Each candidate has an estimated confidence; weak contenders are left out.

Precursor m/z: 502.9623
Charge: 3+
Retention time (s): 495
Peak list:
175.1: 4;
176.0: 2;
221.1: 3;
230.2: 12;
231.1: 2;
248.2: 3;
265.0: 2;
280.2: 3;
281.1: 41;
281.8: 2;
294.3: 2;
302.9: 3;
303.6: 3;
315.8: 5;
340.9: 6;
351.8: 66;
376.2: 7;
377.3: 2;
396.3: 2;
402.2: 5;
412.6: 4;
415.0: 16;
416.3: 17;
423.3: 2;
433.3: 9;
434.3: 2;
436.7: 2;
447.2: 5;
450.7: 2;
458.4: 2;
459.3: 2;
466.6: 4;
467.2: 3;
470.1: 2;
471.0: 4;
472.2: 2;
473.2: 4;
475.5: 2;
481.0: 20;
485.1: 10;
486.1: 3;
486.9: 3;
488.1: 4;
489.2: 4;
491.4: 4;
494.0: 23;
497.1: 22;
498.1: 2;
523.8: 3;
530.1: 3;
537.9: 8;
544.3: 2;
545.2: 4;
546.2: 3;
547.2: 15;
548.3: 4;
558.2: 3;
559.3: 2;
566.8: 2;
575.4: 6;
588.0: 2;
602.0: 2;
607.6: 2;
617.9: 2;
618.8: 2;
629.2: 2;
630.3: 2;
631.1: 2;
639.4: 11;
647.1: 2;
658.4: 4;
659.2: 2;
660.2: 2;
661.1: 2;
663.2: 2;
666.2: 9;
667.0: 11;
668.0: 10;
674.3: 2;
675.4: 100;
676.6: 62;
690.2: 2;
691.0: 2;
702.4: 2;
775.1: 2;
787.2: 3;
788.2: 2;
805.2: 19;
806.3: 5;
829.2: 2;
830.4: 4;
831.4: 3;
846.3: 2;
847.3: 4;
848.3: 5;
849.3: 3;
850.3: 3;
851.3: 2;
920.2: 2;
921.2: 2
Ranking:
1. (tmt)-K(tmt)DEENGK(tmt) (confidence 99%)
Mods: a TMT 6/10/11-plex tag on the N-terminus, a TMT 6/10/11-plex tag on K1 and a TMT 6/10/11-plex tag on K7; Molecular formula: C56[13C]12H114N13[15N]3O21; Calculated monoisotopic mass: 1505.8658 Da; Precursor error: -0.5 ppm; Backbone bonds with an ion: 4 of 6; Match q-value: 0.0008; Protein: Peripheral plasma membrane protein CASK (CASK, O14936); Protein positions: 780-786; Neutral mass: 1505.865 Da
Peaks accounted for: 376.2 [y1], 433.3 [y2], 547.2 [y3], 805.2 [y5], 702.4 [b2], 351.8 [b2(2+)], 481.0 [b4(2+)], 416.3 [b3(2+) or y2-NH3], 497.1 [parent-H2O(3+)], 377.3 [y1 13C], 434.3 [y2 13C], 548.3 [y3 13C], 806.3 [y5 13C]

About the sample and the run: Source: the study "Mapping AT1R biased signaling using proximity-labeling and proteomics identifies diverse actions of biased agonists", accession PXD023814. Source organism: Homo sapiens. The sample: material: cells (streptavidin-enriched proximity-labeled proteins); genotype: doxycycline-inducible AT1R-APEX overexpression; extract: biotin-streptavidin enrichment; method: TMT multiplexed labeling, Orbitrap. Cleaved with trypsin. Fragmentation used: CID. The fragment scans are low resolution (about ±0.5 m/z).